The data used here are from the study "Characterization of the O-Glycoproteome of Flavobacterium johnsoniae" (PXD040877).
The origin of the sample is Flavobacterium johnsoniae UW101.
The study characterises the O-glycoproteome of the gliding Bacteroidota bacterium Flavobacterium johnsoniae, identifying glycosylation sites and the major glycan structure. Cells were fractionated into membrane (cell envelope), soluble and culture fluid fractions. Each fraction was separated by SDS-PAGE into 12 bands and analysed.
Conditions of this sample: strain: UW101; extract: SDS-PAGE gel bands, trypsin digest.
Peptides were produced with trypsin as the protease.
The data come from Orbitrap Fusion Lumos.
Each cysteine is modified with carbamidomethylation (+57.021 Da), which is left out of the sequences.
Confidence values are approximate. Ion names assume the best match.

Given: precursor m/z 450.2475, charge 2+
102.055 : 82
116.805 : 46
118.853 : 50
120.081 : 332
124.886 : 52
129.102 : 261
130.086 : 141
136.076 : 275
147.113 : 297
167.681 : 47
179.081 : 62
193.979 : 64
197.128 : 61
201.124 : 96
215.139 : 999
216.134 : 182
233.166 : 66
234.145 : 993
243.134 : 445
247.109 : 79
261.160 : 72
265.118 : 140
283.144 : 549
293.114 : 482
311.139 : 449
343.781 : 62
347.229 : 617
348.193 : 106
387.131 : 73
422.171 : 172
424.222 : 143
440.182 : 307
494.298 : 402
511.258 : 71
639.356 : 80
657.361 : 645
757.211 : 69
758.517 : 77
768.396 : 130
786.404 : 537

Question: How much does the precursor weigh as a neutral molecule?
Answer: A neutral mass of 898.480 Da follows from (m/z − 1.00728) × 2.

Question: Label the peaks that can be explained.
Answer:
147.113 → y1 +K
234.145 → y2 +S
347.229 → y3 +L
494.298 → y4 +F
657.361 → y5 +Y
786.404 → y6 +E
243.134 → b2 +IE
129.102 → y1-H2O
130.086 → y1-NH3
216.134 → y2-H2O
639.356 → y5-H2O
768.396 → y6-H2O
215.139 → a2
201.124 → internal LS
233.166 → internal FL-CO
261.160 → internal FL
265.118 → internal EY-CO
283.144 → internal YF-CO
293.114 → internal EY
311.139 → internal YF
348.193 → internal FLS
422.171 → internal EYF-H2O
424.222 → internal YFL
440.182 → internal EYF
511.258 → internal YFLS
102.055 → Imm-E
120.081 → Imm-F
136.076 → Imm-Y

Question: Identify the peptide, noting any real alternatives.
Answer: IEYFLSK (secure, 99%)

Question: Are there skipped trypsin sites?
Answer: None were missed.

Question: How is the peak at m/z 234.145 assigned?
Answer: Ion y2 is the peak at m/z 234.145: the last 2 residues (SK), charge 1+.

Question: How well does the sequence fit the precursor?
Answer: +0.5 ppm, based on a calculated m/z of 450.2473.

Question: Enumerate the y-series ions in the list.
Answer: y1, y2, y3, y4, y5 and y6.